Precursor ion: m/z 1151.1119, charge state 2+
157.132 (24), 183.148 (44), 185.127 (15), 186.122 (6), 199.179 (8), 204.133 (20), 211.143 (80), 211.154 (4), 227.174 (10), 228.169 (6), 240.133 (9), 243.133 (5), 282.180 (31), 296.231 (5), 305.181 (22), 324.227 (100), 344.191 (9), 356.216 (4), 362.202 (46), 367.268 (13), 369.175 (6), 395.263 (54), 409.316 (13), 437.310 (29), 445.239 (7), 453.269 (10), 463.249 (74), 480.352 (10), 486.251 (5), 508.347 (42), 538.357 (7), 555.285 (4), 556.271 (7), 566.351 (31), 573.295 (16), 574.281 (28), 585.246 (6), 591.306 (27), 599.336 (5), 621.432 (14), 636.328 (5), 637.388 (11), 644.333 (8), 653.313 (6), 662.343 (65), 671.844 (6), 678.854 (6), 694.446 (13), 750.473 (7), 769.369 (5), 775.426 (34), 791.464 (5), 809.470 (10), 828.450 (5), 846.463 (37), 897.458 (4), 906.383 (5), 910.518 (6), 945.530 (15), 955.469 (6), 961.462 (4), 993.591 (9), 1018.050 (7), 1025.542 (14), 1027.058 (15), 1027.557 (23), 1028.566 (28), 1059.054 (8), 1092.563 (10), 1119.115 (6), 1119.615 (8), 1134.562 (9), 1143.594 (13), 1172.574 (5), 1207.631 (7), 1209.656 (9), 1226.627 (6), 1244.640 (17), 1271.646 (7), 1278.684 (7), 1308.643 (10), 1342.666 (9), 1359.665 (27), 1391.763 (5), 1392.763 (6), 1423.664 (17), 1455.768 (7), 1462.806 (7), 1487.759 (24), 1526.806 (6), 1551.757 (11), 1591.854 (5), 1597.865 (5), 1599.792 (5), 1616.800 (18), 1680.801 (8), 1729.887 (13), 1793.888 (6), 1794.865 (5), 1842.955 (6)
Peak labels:
m/z 204.133: y2 +GK
m/z 305.181: y3 +T
m/z 362.202: y4 +G
m/z 463.249: y5 +T
m/z 591.306: y6 +Q
m/z 662.343: y7 +A
m/z 775.426: y8 +L
m/z 846.463: y9 +A
m/z 945.530: y10 +V
m/z 1092.563: y11 +M[Oxidation]
m/z 1308.643: y13 +TD
m/z 1423.664: y14 +D
m/z 1551.757: y15 +K
m/z 1680.801: y16 +E
m/z 1793.888: y17 +L
m/z 1059.054: y20++ +PLL
m/z 185.127: b2 +AI
m/z 282.180: b3 +P
m/z 395.263: b4 +L
m/z 508.347: b5 +L
m/z 621.432: b6 +L
m/z 750.473: b7 +E
m/z 993.591: b9 +KD
m/z 1209.656: b11 +TD
m/z 678.854: b12++ +M[Oxidation]
m/z 1455.768: b13 +V
m/z 1526.806: b14 +A
m/z 186.122: y2-H2O
m/z 344.191: y4-H2O
m/z 445.239: y5-H2O
m/z 573.295: y6-H2O
m/z 574.281: y6-NH3
m/z 644.333: y7-H2O
m/z 828.450: y9-H2O
m/z 1028.566: y11-CH4SO
m/z 1143.594: y12-CH4SO
m/z 1244.640: y13-CH4SO
m/z 1359.665: y14-CH4SO
m/z 1487.759: y15-CH4SO
m/z 1616.800: y16-CH4SO
m/z 1729.887: y17-CH4SO
m/z 1027.058: y20-CH4SO++
m/z 1391.763: b13-CH4SO
m/z 1462.806: b14-CH4SO
m/z 157.132: a2
m/z 367.268: a4
m/z 480.352: a5
m/z 1119.115: precursor-CH4SO++
m/z 183.148: int. IP-CO
m/z 199.179: int. LL-CO
m/z 211.143: int. IP
m/z 227.174: int. LL
m/z 243.133: int. LE
m/z 324.227: int. IPL
m/z 356.216: int. LLE
m/z 437.310: int. IPLL
m/z 486.251: int. LEKD
m/z 566.351: int. PLLLE
m/z 694.446: int. PLLLEK
m/z 1027.557: y20-CH4SO++ iso1
m/z 1119.615: precursor-CH4SO++ iso1
m/z 1392.763: b13-CH4SO iso1
Call: AIPLLLEKDTDM[Oxidation]VALAQTGTGK - 0.99
PTMs: oxidation on M12; Error: -8.9 ppm; Matched intensity: 83%; Backbone bonds with an ion: 18 of 21; Protein match: RNA helicase (Fjoh_2402, A5FH88); Residues: 32-53; Neutral mass: 2300.209 Da; Residues the ladder does not order: A1-I2, T10-D11, G21-K22

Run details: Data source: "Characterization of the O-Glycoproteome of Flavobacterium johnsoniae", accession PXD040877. Sample origin: Flavobacterium johnsoniae UW101. Experimental condition: strain: UW101; material: soluble fraction; extract: SDS-PAGE gel bands, trypsin digest. Digestion: trypsin. The data come from Orbitrap Fusion Lumos.